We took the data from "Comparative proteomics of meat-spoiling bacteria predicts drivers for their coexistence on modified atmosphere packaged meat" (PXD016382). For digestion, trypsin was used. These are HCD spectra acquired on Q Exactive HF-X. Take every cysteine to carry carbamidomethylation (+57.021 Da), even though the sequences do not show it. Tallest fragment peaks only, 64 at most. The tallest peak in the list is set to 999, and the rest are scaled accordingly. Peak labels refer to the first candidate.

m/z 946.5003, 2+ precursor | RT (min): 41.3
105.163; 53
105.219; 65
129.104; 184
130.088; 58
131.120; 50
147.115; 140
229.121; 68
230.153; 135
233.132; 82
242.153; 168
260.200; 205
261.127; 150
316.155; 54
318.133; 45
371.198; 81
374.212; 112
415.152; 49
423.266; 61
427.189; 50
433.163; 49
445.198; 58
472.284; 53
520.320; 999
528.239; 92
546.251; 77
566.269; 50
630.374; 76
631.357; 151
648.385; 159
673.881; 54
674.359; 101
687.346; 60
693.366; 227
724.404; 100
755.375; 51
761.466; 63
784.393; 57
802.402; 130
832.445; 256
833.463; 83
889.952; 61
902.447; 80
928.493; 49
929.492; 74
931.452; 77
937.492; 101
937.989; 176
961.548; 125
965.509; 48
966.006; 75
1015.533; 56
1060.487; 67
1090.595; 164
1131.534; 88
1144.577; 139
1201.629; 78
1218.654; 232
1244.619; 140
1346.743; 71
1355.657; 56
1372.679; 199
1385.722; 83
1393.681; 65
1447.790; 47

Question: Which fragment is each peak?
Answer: 129.104 is y1-H2O; 130.088 is y1-NH3; 147.115 is y1; 229.121 is b2; 230.153 is int. TK; 233.132 is int. PY-CO; 242.153 is int. IQ; 260.200 is y2; 261.127 is int. PY; 316.155 is b3; 318.133 is int. SET; 374.212 is int. PYL; 423.266 is y3; 427.189 is b4-H2O; 433.163 is int. DSET; 445.198 is b4; 520.320 is y4; 528.239 is b5-H2O; 546.251 is b5; 566.269 is b10++; 631.357 is y5-NH3; 648.385 is y5; 673.881 is y11++; 724.404 is y12++; 761.466 is y6; 784.393 is b7-H2O; 802.402 is b7; 832.445 is y14++; 889.952 is y15++; 931.452 is b8; 937.492 is parent-H2O++; 937.989 is parent-NH3++; 961.548 is y8; 1060.487 is b9; 1090.595 is y9; 1131.534 is b10; 1201.629 is y10-NH3; 1218.654 is y10; 1244.619 is b11; 1346.743 is y11; 1355.657 is b12-NH3; 1372.679 is b12; 1447.790 is y12

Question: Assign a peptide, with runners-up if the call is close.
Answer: {"IDSETKQEEAIQPYLK": "firm"}

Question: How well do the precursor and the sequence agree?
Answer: We calculate m/z 946.4860, so the error is +15.1 ppm.

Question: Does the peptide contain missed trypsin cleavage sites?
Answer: Missed cleavages: 1; C-terminal to K6.

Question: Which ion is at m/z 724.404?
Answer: Peak m/z 724.404 -> y12++: the last 12 residues (TKQEEAIQPYLK), charge 2+.

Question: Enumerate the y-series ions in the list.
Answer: y1, y2, y3, y4, y5, y6, y8, y9, y10, y11, y12, y14 and y15.